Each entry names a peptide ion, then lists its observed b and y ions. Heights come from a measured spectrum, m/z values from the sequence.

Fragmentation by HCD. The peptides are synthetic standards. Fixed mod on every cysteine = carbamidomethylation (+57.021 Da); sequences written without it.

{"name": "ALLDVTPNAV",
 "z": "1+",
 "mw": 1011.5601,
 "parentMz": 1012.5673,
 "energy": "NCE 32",
 "masses": [185.128, 189.123, 298.213, 303.166, 400.219, 413.239, 501.267, 512.308, 613.356, 895.488],
 "heights": [13, 2, 4, 9, 100, 19, 30, 8, 13, 3],
 "ann": ["b2", "y2", "b3", "y3", "y4", "b4", "y5", "b5", "b6", "b9"]}

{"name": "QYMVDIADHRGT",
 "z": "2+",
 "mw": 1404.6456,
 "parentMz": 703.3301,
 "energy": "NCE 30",
 "masses": [120.066, 292.129, 333.188, 385.201, 423.170, 442.715, 470.247, 492.249, 522.238, 557.769, 585.274, 637.265, 639.301, 656.311, 750.349, 769.395, 884.422, 983.490, 1114.531, 1277.594],
 "heights": [3, 45, 9, 8, 32, 11, 100, 10, 5, 18, 22, 3, 13, 56, 2, 45, 91, 46, 51, 5],
 "ann": ["y1", "b2", "y3", "y7^2", "b3", "y8^2", "y4", "y9^2", "b4", "y10^2", "y5", "b5", "y11^2", "y6", "b6", "y7", "y8", "y9", "y10", "y11"]}

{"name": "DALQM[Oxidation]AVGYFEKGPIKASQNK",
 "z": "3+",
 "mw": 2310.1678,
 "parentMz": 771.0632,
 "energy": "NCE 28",
 "masses": [147.113, 187.071, 261.156, 300.155, 428.214, 443.261, 471.772, 476.246, 535.819, 547.283, 575.249, 600.341, 646.286, 673.875, 675.378, 745.355, 755.407, 783.917, 833.452, 868.970, 885.515, 918.472, 942.488, 1006.517, 1063.059, 1070.632],
 "heights": [8, 26, 6, 26, 14, 4, 7, 4, 10, 8, 12, 6, 11, 14, 8, 7, 12, 89, 48, 66, 5, 10, 100, 44, 10, 3],
 "ann": ["y1", "b2", "y2", "b3", "b4", "y8^2", "y9^2", "y4", "y10^2", "y5", "b5", "y11^2", "b6", "y12^2", "y6", "b7", "y13^2", "y14^2", "y15^2", "y16^2", "y8", "b17^2", "y17^2", "y18^2", "y19^2", "y10"]}

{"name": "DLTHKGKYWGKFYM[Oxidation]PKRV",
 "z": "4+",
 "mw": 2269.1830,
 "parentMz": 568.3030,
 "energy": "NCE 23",
 "masses": [118.086, 229.118, 390.722, 443.238, 467.225, 497.592, 499.335, 559.297, 565.293, 571.313, 601.996, 647.682, 652.341, 664.353, 681.365, 745.884],
 "heights": [30, 24, 14, 9, 9, 9, 18, 87, 16, 22, 17, 22, 13, 15, 100, 16],
 "ann": ["y1", "b2", "b7^2", "y10^3", "b4", "y11^3", "y4", "y13^3", "b9^2", "y9^2", "y14^3", "y15^3", "b6", "y10^2", "y16^3", "y11^2"]}

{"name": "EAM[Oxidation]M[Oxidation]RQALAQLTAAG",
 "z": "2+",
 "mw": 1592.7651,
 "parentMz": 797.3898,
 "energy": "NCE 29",
 "masses": [147.076, 201.087, 218.114, 319.161, 348.122, 425.681, 432.245, 482.223, 517.742, 560.304, 581.771, 631.341, 638.313, 688.837, 724.355, 759.874, 779.317, 850.355, 963.439, 1034.476, 1162.534, 1275.618, 1376.666],
 "heights": [11, 3, 10, 14, 2, 11, 8, 25, 37, 6, 100, 1, 46, 29, 13, 6, 7, 18, 38, 56, 28, 16, 3],
 "ann": ["y2", "b2", "y3", "y4", "b3", "b7^2", "y5", "b8^2", "b9^2", "y6", "b10^2", "y7", "b11^2", "b12^2", "b13^2", "b14^2", "b6", "b7", "b8", "b9", "b10", "b11", "b12"]}

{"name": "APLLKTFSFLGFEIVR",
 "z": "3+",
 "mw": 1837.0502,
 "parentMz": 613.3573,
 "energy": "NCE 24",
 "masses": [169.097, 175.119, 274.187, 282.181, 332.195, 360.706, 386.242, 387.271, 395.265, 417.248, 429.758, 490.782, 503.292, 516.314, 523.360, 534.298, 559.834, 588.345, 624.408, 661.879, 663.382, 720.404, 722.403, 726.400, 771.476, 778.945, 782.942, 832.477, 833.488, 835.487, 858.508, 884.014, 980.556, 1005.577, 1067.588, 1118.661, 1175.682, 1315.704, 1322.751],
 "heights": [5, 3, 4, 4, 7, 4, 1, 10, 5, 12, 1, 2, 12, 20, 2, 1, 18, 7, 1, 3, 20, 100, 5, 4, 1, 7, 1, 1, 14, 16, 5, 2, 2, 25, 1, 4, 4, 1, 1],
 "ann": ["b2", "y1", "y2", "b3", "y5^2", "y6^2", "b7^2", "y3", "b4", "y7^2", "b8^2", "y8^2", "b9^2", "y4", "b5", "y9^2", "b10^2", "b11^2", "b6", "b12^2", "y5", "y6", "y12^2", "b13^2", "b7", "y13^2", "b14^2", "b15^2", "y7", "y14^2", "b8", "y15^2", "y8", "b9", "y9", "b10", "b11", "y11", "b12"]}

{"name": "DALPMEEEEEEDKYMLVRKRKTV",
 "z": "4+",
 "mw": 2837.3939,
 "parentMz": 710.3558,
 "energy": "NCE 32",
 "masses": [118.086, 187.071, 211.147, 219.134, 300.155, 347.229, 474.631, 500.343, 503.330, 512.973, 565.863, 599.001, 631.425, 642.016, 647.395, 685.030, 728.044, 768.956, 771.058, 814.738, 833.477, 847.089, 884.784, 897.998, 962.520, 1027.041, 1091.562, 1156.083, 1221.604],
 "heights": [1, 55, 3, 1, 16, 1, 1, 1, 1, 2, 3, 3, 1, 2, 9, 4, 8, 10, 22, 33, 13, 100, 4, 17, 15, 18, 19, 31, 14],
 "ann": ["y1", "b2", "y5^3", "y2", "b3", "y3", "y11^3", "y8^2", "y4", "y12^3", "y9^2", "y14^3", "y5", "y15^3", "y10^2", "y16^3", "y17^3", "y12^2", "y18^3", "y19^3", "y13^2", "y20^3", "y21^3", "y14^2", "y15^2", "y16^2", "y17^2", "y18^2", "y19^2"]}

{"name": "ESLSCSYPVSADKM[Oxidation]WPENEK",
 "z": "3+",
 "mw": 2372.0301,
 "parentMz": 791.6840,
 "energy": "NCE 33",
 "masses": [147.113, 217.082, 276.155, 330.166, 390.198, 519.241, 616.294, 675.803, 725.338, 773.864, 802.373, 855.396, 898.912, 949.408, 978.927, 1022.443, 1023.445, 1077.503, 1192.530, 1263.567, 1350.599, 1546.721],
 "heights": [12, 27, 6, 4, 15, 7, 73, 23, 7, 100, 22, 29, 25, 7, 16, 24, 21, 10, 9, 5, 24, 21],
 "ann": ["y1", "b2", "y2", "b3", "y3", "y4", "y5", "y11^2", "y12^2", "y13^2", "y6", "y14^2", "y15^2", "y7", "y16^2", "y17^2", "b9", "y8", "y9", "y10", "y11", "y13"]}

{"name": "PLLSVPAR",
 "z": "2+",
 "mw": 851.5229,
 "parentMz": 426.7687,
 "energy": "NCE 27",
 "masses": [175.119, 211.144, 246.156, 321.700, 324.228, 343.209, 378.242, 411.260, 442.277, 510.329, 529.309, 607.381, 642.393, 755.477],
 "heights": [3, 46, 1, 1, 7, 13, 1, 3, 7, 1, 50, 1, 100, 29],
 "ann": ["y1", "b2", "y2", "y6^2", "b3", "y3", "y7^2", "b4", "y4", "b5", "y5", "b6", "y6", "y7"]}

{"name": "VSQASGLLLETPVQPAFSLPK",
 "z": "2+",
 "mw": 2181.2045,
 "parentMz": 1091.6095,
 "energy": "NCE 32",
 "masses": [147.113, 187.108, 244.166, 315.166, 357.250, 386.203, 444.282, 473.235, 530.257, 542.313, 591.350, 643.341, 657.359, 756.425, 759.440, 770.443, 869.509, 887.499, 998.552, 998.559, 1083.620, 1184.667, 1313.710, 1426.794, 1539.878, 1652.962, 1709.984, 1797.016],
 "heights": [7, 3, 48, 16, 9, 18, 19, 5, 11, 6, 17, 33, 14, 26, 100, 7, 15, 13, 5, 5, 90, 57, 48, 47, 28, 4, 8, 5],
 "ann": ["y1", "b2", "y2", "b3", "y3", "b4", "y4", "b5", "b6", "y10^2", "y5", "b7", "y12^2", "b8", "y7", "y14^2", "b9", "y8", "b10", "y19^2", "y10", "y11", "y12", "y13", "y14", "y15", "y16", "y17"]}

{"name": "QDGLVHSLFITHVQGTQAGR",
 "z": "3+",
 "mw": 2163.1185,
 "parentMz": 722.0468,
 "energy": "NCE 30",
 "masses": [175.119, 232.140, 244.093, 301.114, 369.182, 414.198, 477.249, 499.259, 527.773, 532.284, 584.315, 589.305, 650.326, 657.849, 674.854, 717.364, 757.907, 816.432, 826.437, 875.971, 953.491, 1054.539, 1167.623],
 "heights": [33, 4, 15, 9, 6, 9, 29, 5, 7, 5, 7, 45, 6, 19, 14, 100, 49, 66, 64, 19, 36, 32, 7],
 "ann": ["y1", "y2", "b2", "b3", "b7^2", "b4", "y9^2", "b9^2", "y10^2", "y5", "y11^2", "y6", "b6", "y12^2", "b12^2", "y7", "y14^2", "y8", "y15^2", "y16^2", "y9", "y10", "y11"]}

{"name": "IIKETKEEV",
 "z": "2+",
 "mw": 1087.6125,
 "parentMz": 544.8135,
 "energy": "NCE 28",
 "masses": [118.086, 227.175, 247.129, 431.729, 484.313, 486.274, 488.271, 504.266, 585.361, 605.314, 713.456, 734.357, 842.498, 862.452, 971.541, 975.536],
 "heights": [5, 24, 2, 80, 6, 18, 31, 6, 4, 12, 4, 30, 4, 100, 3, 11],
 "ann": ["y1", "b2", "y2", "y7^2", "b4", "b8^2", "y8^2", "y4", "b5", "y5", "b6", "y6", "b7", "y7", "b8", "y8"]}